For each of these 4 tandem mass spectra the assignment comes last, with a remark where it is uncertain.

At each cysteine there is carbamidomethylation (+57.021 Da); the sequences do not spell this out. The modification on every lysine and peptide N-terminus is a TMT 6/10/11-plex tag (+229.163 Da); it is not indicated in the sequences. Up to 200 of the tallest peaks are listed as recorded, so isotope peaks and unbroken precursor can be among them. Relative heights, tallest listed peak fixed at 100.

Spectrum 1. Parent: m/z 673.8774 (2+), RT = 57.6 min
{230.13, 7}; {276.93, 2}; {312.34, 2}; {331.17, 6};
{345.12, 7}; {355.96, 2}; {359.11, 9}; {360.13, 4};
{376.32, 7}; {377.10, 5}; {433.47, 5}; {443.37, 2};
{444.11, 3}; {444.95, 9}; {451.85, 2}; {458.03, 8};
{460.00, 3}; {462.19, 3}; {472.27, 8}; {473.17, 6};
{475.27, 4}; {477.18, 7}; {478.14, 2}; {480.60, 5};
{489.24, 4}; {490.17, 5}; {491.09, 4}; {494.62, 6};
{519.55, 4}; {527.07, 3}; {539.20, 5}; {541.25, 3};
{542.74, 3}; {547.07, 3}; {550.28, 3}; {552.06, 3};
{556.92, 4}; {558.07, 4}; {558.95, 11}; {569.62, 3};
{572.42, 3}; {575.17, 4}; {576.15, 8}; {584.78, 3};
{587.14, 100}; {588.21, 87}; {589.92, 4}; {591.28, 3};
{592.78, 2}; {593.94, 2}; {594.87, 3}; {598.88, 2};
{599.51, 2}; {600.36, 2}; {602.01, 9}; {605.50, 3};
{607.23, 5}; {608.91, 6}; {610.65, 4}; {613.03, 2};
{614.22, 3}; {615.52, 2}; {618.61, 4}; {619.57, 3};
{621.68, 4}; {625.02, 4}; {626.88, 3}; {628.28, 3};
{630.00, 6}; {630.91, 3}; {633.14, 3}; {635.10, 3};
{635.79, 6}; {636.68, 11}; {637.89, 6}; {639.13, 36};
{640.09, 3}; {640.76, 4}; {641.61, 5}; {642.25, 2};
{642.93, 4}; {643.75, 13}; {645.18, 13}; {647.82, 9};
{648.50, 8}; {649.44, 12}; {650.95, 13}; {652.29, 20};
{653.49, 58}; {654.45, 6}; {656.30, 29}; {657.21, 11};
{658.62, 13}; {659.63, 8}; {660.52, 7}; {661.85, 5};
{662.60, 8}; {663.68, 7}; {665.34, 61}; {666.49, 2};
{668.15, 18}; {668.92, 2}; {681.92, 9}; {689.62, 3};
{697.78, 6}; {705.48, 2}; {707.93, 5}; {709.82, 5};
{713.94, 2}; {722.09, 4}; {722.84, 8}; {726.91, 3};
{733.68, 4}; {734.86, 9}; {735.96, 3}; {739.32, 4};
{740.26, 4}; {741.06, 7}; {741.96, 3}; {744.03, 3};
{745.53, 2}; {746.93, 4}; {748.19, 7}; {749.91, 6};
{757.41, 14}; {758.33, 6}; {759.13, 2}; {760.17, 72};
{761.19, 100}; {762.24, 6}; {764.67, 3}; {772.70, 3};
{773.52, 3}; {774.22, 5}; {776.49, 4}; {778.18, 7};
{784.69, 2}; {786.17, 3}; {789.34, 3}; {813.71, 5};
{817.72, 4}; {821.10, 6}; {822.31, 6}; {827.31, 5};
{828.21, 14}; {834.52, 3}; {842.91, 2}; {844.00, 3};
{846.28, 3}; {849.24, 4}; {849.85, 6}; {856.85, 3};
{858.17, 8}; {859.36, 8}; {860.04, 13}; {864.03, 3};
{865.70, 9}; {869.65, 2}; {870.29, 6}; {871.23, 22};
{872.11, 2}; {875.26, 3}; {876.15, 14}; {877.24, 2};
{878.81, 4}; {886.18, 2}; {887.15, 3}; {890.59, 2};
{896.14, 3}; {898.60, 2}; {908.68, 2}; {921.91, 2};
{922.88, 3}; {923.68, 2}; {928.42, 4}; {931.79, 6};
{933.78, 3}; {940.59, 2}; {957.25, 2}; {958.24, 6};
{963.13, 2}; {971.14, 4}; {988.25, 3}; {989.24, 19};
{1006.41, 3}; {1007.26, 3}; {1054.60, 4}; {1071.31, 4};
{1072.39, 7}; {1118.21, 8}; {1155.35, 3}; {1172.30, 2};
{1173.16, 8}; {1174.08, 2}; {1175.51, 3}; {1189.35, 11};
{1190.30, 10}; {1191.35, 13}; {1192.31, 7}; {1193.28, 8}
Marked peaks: 359.11 [b1]; 477.18 [y4]; 478.14 [y4 M+1]; 587.14 [b3]; 757.41 [b5]; 758.33 [b5 M+1]; 760.17 [y7]
ID: ELDGLLSNTR
ID confidence: 85%
Alternatives: none
Molecular formula: C54[13C]4H100N15[15N]O20
Bond coverage: 4 of 9
Neutral mass: 1345.740 Da
Residues whose order the peaks leave open: L2-D3, G4-L5, S7-R10

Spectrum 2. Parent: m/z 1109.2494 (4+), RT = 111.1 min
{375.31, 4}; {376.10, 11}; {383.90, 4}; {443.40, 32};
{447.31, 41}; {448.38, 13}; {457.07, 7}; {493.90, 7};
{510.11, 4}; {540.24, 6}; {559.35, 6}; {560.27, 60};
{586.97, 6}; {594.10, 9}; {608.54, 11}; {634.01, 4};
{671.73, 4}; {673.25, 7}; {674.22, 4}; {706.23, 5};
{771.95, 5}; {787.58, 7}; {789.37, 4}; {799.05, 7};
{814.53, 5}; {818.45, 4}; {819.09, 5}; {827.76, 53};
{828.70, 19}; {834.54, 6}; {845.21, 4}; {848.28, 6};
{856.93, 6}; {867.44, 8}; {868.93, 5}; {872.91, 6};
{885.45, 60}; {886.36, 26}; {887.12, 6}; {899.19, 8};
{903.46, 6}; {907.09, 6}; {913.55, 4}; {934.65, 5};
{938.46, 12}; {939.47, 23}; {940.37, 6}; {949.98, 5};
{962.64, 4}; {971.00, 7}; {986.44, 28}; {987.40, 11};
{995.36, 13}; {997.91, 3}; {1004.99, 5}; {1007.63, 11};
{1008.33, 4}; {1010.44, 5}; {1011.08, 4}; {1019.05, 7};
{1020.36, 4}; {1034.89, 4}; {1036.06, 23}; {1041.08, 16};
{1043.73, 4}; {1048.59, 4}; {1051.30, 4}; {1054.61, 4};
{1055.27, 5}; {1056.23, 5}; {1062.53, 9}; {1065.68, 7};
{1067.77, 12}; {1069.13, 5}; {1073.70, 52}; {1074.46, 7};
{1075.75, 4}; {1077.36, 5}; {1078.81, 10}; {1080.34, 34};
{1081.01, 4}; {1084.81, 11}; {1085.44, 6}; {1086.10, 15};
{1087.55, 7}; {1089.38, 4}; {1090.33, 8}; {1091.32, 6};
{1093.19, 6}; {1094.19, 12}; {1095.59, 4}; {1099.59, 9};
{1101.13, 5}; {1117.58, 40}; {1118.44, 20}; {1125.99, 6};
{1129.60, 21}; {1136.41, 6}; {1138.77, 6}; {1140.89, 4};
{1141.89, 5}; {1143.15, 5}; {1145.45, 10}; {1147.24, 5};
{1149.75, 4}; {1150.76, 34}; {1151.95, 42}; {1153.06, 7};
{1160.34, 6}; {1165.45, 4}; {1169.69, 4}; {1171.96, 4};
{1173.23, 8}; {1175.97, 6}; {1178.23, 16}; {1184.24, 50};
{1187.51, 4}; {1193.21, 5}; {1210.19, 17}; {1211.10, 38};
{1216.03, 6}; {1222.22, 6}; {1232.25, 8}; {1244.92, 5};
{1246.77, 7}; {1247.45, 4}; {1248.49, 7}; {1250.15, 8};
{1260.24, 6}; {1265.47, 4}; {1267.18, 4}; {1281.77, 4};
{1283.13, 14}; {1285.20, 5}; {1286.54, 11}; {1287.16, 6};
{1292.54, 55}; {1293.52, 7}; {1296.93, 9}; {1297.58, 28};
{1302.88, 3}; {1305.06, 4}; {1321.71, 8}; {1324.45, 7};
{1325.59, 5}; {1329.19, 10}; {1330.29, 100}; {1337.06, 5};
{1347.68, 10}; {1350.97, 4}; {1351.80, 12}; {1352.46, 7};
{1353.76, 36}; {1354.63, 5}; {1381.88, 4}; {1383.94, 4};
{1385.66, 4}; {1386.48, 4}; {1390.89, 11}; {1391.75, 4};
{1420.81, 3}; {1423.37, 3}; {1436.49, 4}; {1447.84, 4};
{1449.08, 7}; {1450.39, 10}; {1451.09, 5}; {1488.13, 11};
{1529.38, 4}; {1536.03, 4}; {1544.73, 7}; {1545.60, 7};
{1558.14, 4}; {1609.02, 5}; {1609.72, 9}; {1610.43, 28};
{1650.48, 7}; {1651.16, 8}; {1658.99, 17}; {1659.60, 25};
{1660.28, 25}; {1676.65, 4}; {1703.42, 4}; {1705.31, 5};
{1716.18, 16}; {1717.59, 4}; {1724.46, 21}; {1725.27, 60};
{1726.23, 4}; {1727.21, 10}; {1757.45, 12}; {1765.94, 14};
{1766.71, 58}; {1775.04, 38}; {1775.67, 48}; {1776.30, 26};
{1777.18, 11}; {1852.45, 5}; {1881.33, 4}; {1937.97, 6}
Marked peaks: 376.10 [y1]; 443.40 [y6^2]; 447.31 [y2]; 448.38 [y2 M+1]; 560.27 [y3]; 827.76 [b12^2]; 885.45 [y6]; 886.36 [y6 M+1]; 986.44 [y7]; 987.40 [y7 M+1]; 1036.06 [b16^2]; 1089.38 [y17^2]; 1099.59 [y8-H2O]; 1117.58 [y8]; 1118.44 [y8 M+1]; 1283.13 [y32^3]; 1351.80 [b21^2]; 1390.89 [y23^2]; 1488.13 [b24^2]; 1609.72 [b26^2]; 1659.60 [b27^2]; 1716.18 [b28-NH3^2 or b28-H2O^2]; 1724.46 [b28^2]; 1775.67 [b29^2]
ID: IDEPNTPYHNMIGDDEDAY(+79.97)SDSEGNEVMTPDILAK
ID confidence: 50%
Alternatives: IDEPNTPYHNMIGDDEDAYSDS(+79.97)EGNEVMTPDILAK - 25%; IDEPNTPYHNMIGDDEDAYS(+79.97)DSEGNEVMTPDILAK - 15%; IDEPNTPY(+79.97)HNMIGDDEDAYSDSEGNEVMTPDILAK - 5%
Positional isomers that this scan does not fully resolve.
Neutral mass: 4432.968 Da

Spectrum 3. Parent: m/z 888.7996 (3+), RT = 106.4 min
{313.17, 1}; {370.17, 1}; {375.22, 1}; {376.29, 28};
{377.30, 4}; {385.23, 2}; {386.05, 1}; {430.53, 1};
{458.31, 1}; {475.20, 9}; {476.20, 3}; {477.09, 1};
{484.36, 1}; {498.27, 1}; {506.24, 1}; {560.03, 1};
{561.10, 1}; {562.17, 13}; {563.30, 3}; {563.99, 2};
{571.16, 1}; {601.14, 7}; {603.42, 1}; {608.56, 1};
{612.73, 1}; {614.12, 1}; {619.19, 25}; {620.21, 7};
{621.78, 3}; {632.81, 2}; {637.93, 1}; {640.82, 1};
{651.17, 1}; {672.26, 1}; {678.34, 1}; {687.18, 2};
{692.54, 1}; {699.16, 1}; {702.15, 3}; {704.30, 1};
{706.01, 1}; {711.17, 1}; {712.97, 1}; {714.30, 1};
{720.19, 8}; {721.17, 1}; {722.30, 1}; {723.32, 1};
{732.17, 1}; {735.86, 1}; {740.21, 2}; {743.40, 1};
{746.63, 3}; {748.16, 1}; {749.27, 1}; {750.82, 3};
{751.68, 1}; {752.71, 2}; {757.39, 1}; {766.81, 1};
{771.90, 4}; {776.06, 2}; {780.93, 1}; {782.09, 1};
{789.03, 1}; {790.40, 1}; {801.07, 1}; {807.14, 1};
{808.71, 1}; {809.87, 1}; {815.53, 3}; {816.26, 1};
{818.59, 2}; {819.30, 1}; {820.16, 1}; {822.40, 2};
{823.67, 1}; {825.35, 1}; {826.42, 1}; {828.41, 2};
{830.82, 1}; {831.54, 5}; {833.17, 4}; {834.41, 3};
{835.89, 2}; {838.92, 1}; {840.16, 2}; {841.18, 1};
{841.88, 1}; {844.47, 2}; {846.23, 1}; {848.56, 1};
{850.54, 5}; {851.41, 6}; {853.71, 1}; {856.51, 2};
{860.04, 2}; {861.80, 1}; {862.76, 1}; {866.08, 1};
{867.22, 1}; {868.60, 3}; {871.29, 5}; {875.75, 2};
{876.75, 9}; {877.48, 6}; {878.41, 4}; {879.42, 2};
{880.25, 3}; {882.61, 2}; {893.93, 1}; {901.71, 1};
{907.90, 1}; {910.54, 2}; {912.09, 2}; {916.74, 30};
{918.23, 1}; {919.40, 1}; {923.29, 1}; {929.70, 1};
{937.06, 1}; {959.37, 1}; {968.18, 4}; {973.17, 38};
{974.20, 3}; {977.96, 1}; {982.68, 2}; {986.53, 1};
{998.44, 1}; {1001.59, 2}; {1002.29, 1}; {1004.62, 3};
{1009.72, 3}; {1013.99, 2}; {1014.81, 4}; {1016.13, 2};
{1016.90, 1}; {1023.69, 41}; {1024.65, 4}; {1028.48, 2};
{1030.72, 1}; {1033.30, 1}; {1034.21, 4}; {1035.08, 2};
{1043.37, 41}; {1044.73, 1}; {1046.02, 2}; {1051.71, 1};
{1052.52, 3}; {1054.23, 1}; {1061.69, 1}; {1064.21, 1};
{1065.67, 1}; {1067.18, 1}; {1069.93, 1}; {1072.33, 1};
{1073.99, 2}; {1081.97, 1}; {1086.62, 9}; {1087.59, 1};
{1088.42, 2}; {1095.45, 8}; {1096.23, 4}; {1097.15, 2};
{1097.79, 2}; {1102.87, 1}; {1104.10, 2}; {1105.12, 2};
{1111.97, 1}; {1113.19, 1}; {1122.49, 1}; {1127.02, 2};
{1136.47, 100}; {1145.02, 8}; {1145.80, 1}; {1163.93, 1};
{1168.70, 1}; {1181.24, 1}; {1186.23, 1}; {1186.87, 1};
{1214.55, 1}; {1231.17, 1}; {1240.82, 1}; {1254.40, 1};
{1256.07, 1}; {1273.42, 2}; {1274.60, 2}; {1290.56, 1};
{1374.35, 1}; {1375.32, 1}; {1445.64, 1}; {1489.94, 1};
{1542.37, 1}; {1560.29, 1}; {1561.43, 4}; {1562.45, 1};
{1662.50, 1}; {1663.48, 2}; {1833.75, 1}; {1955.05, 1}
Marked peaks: 376.29 [y1]; 377.30 [y1 M+1]; 475.20 [y2]; 476.20 [y2 M+1]; 562.17 [y3]; 563.30 [y3 M+1]; 601.14 [y4-H2O]; 619.19 [y4]; 620.21 [y4 M+1]; 720.19 [y5]; 721.17 [y5 M+1]; 822.40 [b13-H2O^2]; 871.29 [y15^2]; 916.74 [b15^2]; 973.17 [b16^2]; 1023.69 [b17^2]; 1043.37 [b18-H2O^2]; 1086.62 [b19-H2O^2 or y9-H2O]; 1095.45 [b19^2]; 1136.47 [y20^2]; 1145.02 [b20^2]
ID: YLDGMDSDFTSVTGLLTGSVK
ID confidence: 99%
Alternatives: none
Molecular formula: C112[13C]8H192N24[15N]2O39S
Bond coverage: 8 of 20
Neutral mass: 2663.377 Da
Residues whose order the peaks leave open: L2-D6, S7-L15

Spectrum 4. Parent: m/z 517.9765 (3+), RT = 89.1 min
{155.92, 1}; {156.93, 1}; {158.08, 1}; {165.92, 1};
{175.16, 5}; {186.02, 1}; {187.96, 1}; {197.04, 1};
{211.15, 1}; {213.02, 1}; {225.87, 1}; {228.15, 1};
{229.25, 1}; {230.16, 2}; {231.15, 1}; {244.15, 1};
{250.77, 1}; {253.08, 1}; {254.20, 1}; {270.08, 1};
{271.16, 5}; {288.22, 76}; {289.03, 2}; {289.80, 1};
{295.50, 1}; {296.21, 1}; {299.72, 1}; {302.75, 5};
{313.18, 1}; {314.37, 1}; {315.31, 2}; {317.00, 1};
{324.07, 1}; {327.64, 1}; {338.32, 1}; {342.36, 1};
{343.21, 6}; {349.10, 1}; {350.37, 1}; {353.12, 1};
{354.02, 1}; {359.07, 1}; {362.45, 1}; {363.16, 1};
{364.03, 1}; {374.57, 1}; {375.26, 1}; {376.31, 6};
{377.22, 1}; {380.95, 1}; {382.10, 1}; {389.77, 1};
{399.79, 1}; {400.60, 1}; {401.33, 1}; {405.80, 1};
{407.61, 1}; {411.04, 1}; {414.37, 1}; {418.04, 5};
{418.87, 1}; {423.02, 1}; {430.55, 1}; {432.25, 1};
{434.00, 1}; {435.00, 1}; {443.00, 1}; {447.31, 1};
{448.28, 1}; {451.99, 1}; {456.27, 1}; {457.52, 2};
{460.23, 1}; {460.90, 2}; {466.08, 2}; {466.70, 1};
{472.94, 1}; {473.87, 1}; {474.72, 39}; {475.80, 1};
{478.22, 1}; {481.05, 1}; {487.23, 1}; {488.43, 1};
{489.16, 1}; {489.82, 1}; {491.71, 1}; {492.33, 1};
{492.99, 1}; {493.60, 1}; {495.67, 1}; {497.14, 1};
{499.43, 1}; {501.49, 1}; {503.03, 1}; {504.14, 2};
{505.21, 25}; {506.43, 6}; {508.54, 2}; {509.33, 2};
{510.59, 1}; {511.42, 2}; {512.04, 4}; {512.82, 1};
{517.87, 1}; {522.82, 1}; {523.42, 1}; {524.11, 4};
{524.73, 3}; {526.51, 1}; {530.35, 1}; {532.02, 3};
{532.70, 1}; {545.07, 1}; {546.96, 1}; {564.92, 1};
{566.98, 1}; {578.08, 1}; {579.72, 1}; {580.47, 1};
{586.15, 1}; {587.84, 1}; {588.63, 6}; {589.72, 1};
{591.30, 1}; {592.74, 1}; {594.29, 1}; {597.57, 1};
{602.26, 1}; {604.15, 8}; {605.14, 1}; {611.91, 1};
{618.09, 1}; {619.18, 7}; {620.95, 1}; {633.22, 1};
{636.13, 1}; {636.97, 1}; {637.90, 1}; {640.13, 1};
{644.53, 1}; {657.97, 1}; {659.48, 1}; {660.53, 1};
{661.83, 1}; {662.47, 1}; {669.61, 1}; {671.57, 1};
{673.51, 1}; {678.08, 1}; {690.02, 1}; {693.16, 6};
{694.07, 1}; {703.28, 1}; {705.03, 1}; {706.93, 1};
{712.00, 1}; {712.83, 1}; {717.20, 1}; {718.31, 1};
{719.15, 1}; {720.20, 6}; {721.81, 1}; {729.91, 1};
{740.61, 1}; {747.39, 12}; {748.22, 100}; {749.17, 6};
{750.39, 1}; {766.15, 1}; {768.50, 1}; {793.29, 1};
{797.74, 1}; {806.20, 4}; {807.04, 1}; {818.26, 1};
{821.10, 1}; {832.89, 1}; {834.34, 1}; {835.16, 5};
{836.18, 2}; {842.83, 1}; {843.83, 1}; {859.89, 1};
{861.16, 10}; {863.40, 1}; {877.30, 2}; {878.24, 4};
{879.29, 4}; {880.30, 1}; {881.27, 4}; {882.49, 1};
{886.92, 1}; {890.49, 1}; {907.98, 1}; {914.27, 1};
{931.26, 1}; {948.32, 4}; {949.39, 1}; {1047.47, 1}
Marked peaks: 302.75 [y3^2]; 315.31 [a1]; 343.21 [b1]; 376.31 [y1]; 377.22 [y1 M+1]; 418.04 [b5^2]; 474.72 [b6^2]; 505.21 [y2]; 512.04 [precursor-H2O^3]; 604.15 [y3]; 605.14 [y3 M+1]; 948.32 [b6]; 949.39 [b6 M+1]
ID: LSYNQLVEK
ID confidence: 90%
Alternatives: none
Molecular formula: C65[13C]8H120N14[15N]2O20
Bond coverage: 5 of 8
Neutral mass: 1550.908 Da
Residues whose order the peaks leave open: S2-Q5

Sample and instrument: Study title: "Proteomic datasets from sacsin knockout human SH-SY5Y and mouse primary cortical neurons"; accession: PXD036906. The sample was taken from Mus musculus. The protease used was trypsin. Ion dissociation was performed by CID. Fragment m/z values are accurate only to about 0.5.